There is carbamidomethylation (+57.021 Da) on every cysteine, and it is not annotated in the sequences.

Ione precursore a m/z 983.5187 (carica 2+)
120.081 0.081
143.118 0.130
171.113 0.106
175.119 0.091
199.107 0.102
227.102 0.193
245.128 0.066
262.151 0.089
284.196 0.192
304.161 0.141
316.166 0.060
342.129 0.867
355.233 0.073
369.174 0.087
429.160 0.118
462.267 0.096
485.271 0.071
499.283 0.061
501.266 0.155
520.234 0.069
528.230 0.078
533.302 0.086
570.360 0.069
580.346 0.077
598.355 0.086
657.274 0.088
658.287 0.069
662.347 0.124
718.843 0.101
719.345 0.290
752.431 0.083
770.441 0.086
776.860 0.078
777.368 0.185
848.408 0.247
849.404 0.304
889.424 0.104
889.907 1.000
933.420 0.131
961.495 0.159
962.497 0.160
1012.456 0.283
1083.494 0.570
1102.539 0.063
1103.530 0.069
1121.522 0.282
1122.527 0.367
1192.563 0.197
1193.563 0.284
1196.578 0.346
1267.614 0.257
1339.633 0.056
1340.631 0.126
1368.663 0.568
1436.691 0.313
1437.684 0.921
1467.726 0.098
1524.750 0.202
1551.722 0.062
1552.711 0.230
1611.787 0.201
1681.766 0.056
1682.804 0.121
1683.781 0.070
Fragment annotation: 175.119 is y1 +R; 304.161 is y2 +E; 520.234 is y4 +TD; 1012.456 is y8; 1083.494 is y9 +A; 1196.578 is y10 +I; 1267.614 is y11 +A; 1368.663 is y12 +T; 1467.726 is y13 +V; 1524.750 is y14 +G; 1611.787 is y15 +S; 171.113 is b2 +GL; 284.196 is b3 +I; 355.233 is b4 +A; 499.283 is b6 +SG; 598.355 is b7 +V; 770.441 is b9 +TA; 580.346 is b7-H2O; 752.431 is b9-H2O; 143.118 is a2; 570.360 is a7
Peptide: GLIASGVTAIAYETVTDER (about even) or GLLASGVTAIAYETVTDER (about even)
The I/L forms fit the peaks equally well.
Precursor neutral mass: 1965.023 Da
Probable second peptide in the scan: VSPEDPFACLADEASLSR (2+), giving 262.151 is y2; 462.267 is y4; 528.230 is b5; 533.302 is y5; 662.347 is y6; 777.368 is y7; 848.408 is y8; 961.495 is y9; 1121.522 is y10; 1192.563 is y11; 1339.633 is y12; 1436.691 is y13

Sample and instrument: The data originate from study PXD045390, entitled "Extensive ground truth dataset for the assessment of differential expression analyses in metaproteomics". A ground-truth metaproteomics dataset built to benchmark statistical methods for differential protein abundance. Six microbes were grown in biological quadruplicate under one or two conditions (temperature, light, medium, or closely related strains) and their peptides were mixed at defined ratios into three background matrices (mouse feces, sterile corn root, gnotobiotic mouse feces), giving 13 mixes of different complexity in quadruplicate; pure cultures were also measured. Digestion enzyme: trypsin. MS/MS on Orbitrap Exploris 480, fragmentation by HCD.